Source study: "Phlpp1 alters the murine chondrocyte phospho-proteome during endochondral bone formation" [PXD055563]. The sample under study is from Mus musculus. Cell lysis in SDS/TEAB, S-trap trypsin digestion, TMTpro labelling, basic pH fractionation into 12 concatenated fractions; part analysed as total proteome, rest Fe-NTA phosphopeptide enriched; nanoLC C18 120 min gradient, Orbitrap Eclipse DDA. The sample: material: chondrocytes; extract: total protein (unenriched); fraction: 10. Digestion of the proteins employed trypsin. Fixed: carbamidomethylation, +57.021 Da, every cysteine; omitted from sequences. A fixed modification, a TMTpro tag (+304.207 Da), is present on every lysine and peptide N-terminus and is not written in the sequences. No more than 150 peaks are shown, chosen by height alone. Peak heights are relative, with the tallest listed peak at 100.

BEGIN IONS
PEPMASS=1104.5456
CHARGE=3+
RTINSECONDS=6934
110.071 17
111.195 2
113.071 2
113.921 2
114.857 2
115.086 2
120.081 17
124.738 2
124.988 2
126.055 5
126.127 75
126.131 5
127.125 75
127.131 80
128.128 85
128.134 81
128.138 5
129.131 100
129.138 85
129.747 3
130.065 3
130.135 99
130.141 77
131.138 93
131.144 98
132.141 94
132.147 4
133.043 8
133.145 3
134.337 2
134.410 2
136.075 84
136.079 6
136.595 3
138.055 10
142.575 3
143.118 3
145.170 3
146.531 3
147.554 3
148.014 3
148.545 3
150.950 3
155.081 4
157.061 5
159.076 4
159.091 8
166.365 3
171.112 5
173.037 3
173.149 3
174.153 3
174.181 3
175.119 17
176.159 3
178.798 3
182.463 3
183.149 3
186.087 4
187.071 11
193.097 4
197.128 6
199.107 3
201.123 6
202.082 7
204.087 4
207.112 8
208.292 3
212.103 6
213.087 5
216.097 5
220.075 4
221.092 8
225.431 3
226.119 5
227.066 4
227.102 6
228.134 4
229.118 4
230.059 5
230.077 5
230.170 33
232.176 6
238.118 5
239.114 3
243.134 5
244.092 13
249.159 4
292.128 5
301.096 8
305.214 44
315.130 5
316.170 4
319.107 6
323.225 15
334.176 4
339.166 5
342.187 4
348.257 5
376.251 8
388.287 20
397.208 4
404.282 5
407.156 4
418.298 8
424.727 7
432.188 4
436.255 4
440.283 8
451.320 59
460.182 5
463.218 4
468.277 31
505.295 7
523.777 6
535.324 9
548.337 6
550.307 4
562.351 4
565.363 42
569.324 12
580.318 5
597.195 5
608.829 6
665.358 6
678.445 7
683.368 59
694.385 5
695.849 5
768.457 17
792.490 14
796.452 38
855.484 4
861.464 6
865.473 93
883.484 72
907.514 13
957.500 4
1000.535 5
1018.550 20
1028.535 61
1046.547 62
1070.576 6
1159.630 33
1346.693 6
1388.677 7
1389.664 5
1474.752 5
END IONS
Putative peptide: YTNLSYIGEGAYGMVCSAYDNLNK (near certain, 99%)
PTMs: only the fixed ones | Molecular formula: C134[13C]14H225N31[15N]4O46S2 | Monoisotopic mass: 3310.6135 Da | Error: +0.4 ppm | Residues whose order the peaks leave open: G8-V15, C16-A18
Peak assignments: 126.127 (tag reporter); 126.131 (tag reporter); 127.125 (tag reporter); 127.131 (tag reporter); 128.128 (tag reporter); 128.134 (tag reporter); 128.138 (tag reporter); 129.131 (tag reporter); 129.138 (tag reporter); 130.135 (tag reporter); 130.141 (tag reporter); 131.138 (tag reporter); 131.144 (tag reporter); 132.141 (tag reporter); 132.147 (tag reporter); 133.043 (imm C(cam)); 133.145 (tag reporter); 136.075 (imm Y); 143.118 (IG-CO internal); 159.076 (SA internal); 171.112 (IG internal); 187.071 (GE internal); 193.097 (YG-CO internal); 201.123 (LS internal); 202.082 (DN-CO internal); 216.097 (TN internal); 221.092 (YG internal); 228.134 (NL internal); 230.077 (DN internal); 244.092 (GEG internal); 292.128 (GAY internal); 301.096 (CSA-H2O internal); 305.214 (intact tag); 315.130 (GEGA internal); 319.107 (CSA internal); 334.176 (YIG internal); 440.283 (a1); 451.320 (y1); 463.218 (YIGE internal); 468.277 (b1); 548.337 (y2-NH3); 565.363 (y2); 569.324 (b2); 665.358 (b3-H2O); 678.445 (y3); 683.368 (b3); 768.457 (a4); 792.490 (y4); 796.452 (b4); 855.484 (a5); 865.473 (b5-H2O); 883.484 (b5); 907.514 (y5); 1018.550 (a6); 1028.535 (b6-H2O); 1046.547 (b6); 1070.576 (y6); 1159.630 (b7); 1388.677 (y9)